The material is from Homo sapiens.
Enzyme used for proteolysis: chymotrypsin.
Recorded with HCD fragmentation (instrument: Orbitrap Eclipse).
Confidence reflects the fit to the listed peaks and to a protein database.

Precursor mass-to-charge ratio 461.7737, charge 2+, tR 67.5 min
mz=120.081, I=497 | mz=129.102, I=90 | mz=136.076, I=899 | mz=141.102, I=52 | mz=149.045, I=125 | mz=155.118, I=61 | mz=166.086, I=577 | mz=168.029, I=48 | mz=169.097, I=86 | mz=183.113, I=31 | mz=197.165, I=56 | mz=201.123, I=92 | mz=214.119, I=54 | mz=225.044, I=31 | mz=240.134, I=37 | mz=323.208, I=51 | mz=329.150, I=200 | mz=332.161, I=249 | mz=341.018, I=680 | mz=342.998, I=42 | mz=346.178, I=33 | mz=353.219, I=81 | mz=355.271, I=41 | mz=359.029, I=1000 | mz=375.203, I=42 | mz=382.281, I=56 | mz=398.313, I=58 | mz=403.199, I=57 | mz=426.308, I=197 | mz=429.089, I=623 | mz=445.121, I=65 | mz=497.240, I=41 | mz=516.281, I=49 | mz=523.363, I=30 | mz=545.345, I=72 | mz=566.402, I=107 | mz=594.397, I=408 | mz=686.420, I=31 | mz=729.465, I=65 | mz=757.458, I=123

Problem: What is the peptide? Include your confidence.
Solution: KILAPAYF
Probability correct: 0.99
Competing matches: none

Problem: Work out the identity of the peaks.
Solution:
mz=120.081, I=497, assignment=immonium F | mz=129.102, I=90, assignment=n/a | mz=136.076, I=899, assignment=immonium Y | mz=141.102, I=52, assignment=AP-CO internal | mz=149.045, I=125, assignment=n/a | mz=155.118, I=61, assignment=n/a | mz=166.086, I=577, assignment=y1 | mz=168.029, I=48, assignment=n/a | mz=169.097, I=86, assignment=AP internal | mz=183.113, I=31, assignment=n/a | mz=197.165, I=56, assignment=n/a | mz=201.123, I=92, assignment=n/a | mz=214.119, I=54, assignment=n/a | mz=225.044, I=31, assignment=n/a | mz=240.134, I=37, assignment=APA internal | mz=323.208, I=51, assignment=n/a | mz=329.150, I=200, assignment=y2 | mz=332.161, I=249, assignment=PAY internal | mz=341.018, I=680, assignment=n/a | mz=342.998, I=42, assignment=n/a | mz=346.178, I=33, assignment=n/a | mz=353.219, I=81, assignment=LAPA internal | mz=355.271, I=41, assignment=b3 | mz=359.029, I=1000, assignment=n/a | mz=375.203, I=42, assignment=n/a | mz=382.281, I=56, assignment=n/a | mz=398.313, I=58, assignment=a4 | mz=403.199, I=57, assignment=APAY internal | mz=426.308, I=197, assignment=b4 | mz=429.089, I=623, assignment=n/a | mz=445.121, I=65, assignment=n/a | mz=497.240, I=41, assignment=y4 | mz=516.281, I=49, assignment=n/a | mz=523.363, I=30, assignment=b5 | mz=545.345, I=72, assignment=n/a | mz=566.402, I=107, assignment=a6 | mz=594.397, I=408, assignment=b6 | mz=686.420, I=31, assignment=n/a | mz=729.465, I=65, assignment=a7 | mz=757.458, I=123, assignment=b7

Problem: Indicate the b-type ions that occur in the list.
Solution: b3, b4, b5, b6 and b7.